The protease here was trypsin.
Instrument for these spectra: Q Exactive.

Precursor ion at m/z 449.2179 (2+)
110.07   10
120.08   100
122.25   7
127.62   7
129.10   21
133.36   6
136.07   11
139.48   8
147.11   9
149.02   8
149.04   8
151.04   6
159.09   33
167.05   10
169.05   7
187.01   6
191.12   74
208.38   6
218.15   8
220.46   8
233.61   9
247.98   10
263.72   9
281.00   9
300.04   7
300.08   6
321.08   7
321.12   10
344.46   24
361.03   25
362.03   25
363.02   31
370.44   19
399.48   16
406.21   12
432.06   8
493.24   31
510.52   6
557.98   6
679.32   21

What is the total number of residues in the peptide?
Its length is 8 residues.

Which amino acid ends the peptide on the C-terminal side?
The residue is lysine (K).

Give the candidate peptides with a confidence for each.
#1 AFWSGMAK - 99%

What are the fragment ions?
{"y(1)": 147.11, "y(2)": 218.15, "y(4)": 406.21, "y(5)": 493.24, "y(6)": 679.32, "y(1)-H2O": 129.10, "a(2)": 191.12, "F immonium": 120.08, "W immonium": 159.09}

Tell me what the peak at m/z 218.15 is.
m/z 218.15, ion y(2), the last 2 residues (AK), charge 1+.